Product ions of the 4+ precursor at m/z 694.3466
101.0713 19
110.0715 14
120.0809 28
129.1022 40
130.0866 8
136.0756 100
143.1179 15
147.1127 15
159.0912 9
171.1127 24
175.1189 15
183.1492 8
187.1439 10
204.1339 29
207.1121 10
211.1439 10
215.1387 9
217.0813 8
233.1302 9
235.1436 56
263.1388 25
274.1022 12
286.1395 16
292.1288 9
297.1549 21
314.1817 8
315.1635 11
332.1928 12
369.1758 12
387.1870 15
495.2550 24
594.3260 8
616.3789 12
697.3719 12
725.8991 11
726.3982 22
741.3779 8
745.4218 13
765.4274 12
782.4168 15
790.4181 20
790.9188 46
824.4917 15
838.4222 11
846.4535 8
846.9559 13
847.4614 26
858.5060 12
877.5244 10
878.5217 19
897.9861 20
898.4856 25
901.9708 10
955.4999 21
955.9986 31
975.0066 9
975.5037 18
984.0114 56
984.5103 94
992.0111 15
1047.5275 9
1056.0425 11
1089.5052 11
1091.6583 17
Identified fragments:
175.1189  y1
616.3789  y5
745.4218  y6
858.5060  y7
697.3719  y11²⁺
782.4168  y13²⁺
846.4535  y14²⁺
992.0111  y16²⁺
1056.0425  y17²⁺
263.1388  b2
901.9708  y15-NH3²⁺
1047.5275  y17-NH3²⁺
235.1436  a2
274.1022  int ADS
101.0713  Imm-Q
136.0756  Imm-Y
846.9559  y14²⁺ isotope
Match: VYADSQQYQQAVKDYELEAEKLR
Chance of being right: 0.90
Competing matches: nothing close
Mass error: +0.5 ppm; Intensity explained: 29%; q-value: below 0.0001; Taxon: Mus musculus

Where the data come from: Source organism: Mus musculus. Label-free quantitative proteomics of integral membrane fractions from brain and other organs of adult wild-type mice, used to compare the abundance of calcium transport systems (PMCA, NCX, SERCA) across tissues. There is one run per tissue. Experimental condition: genotype: wild type; material: lung; extract: integral membrane fraction (carbonate-extracted); time: adult. Proteolysis was carried out with trypsin.